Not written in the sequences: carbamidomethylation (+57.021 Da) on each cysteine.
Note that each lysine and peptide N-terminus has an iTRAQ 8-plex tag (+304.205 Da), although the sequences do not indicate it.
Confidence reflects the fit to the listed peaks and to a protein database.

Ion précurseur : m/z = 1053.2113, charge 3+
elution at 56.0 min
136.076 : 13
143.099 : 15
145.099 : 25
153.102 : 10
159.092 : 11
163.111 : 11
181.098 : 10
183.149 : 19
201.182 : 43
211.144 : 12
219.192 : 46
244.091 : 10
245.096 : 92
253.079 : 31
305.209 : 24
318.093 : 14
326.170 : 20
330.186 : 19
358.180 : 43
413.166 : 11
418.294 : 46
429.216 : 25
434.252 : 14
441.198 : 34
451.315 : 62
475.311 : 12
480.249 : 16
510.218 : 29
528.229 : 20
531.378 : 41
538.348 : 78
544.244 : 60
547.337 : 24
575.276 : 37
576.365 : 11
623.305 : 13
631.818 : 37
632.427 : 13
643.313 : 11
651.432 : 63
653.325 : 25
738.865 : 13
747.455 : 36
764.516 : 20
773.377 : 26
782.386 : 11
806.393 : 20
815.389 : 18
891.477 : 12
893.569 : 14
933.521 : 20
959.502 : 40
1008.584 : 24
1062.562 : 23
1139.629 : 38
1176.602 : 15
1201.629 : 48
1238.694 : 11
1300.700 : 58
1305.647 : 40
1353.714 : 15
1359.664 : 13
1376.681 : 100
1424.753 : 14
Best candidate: LITDGEENEAPM[Oxidation]IADVMDEIISK (75%) / LITDGEENEAP[Oxidation]MIADVMDEIISK (25%)
Organism: Penaeus vannamei
Peaks accounted for (top candidate): 451.315: y1+, 538.348: y2+, 651.432: y3+, 764.516: y4+, 893.569: y5+, 1008.584: y6+, 1139.629: y7+, 1238.694: y8+, 1353.714: y9+, 1424.753: y10+, 891.477: y13++, 418.294: b1+, 531.378: b2+, 632.427: b3+, 747.455: b4+, 933.521: b6+, 1062.562: b7+, 1176.602: b8+, 1305.647: b9+, 1376.681: b10+, 1359.664: b10-NH3+, 358.180: internal-PM[Oxidation]I, 429.216: internal-APM[Oxidation]I, 544.244: internal-PM[Oxidation]IAD, 643.313: internal-PM[Oxidation]IADV, 305.209: whole tag

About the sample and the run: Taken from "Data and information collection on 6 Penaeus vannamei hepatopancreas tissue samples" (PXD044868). Taxonomy: Penaeus vannamei. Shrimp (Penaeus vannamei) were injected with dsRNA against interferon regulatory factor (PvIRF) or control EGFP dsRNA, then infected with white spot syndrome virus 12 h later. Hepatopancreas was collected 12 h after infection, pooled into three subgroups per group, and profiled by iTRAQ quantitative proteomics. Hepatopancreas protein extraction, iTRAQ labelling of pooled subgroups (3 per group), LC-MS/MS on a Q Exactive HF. Experimental condition: material: hepatopancreas; treatment: white spot syndrome virus infection; time: 12 h post infection. Protease for the digest: trypsin. The instrument was Q Exactive HF.